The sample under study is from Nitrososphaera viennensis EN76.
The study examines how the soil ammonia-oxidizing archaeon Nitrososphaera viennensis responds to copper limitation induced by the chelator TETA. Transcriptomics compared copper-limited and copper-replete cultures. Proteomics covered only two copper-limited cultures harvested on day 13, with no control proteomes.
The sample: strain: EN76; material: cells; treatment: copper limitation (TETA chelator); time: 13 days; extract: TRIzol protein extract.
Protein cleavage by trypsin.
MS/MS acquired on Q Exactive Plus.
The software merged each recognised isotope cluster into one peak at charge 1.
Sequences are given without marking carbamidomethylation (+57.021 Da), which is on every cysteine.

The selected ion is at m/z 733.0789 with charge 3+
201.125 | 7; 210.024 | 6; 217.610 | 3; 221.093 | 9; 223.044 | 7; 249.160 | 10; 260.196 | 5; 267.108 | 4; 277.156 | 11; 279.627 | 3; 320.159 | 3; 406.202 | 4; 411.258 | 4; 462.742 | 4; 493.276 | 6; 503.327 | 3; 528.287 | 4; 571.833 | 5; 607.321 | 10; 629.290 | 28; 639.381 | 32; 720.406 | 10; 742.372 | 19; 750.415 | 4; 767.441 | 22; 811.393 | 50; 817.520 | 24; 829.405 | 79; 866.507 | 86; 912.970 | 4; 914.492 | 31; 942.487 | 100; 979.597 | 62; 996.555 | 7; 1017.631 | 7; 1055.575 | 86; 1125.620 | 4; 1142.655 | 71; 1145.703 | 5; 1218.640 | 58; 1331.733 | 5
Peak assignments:
942.487 b8
866.507 y7
1055.575 b9
829.405 b7
1142.655 y9
979.597 y8
1218.640 b10
811.393 b7-H2O
639.381 y5
914.492 a8
629.290 b5
767.441 y6
742.372 b6
277.156 internal-LY
249.160 internal-LY-CO
201.125 internal-IS
493.276 internal-HELL
260.196 y2
571.833 y9++
1331.733 b11
912.970 b15++
1125.620 y9-NH3
750.415 y6-NH3
462.742 b8-H2O++
267.108 internal-HE
406.202 b7-H2O++
528.287 b9++
Matches:
- VREEDISILYIVQHELLK, high, 99%
Mods: none
Chemical formula: C100H165N25O30
Mass error: -0.2 ppm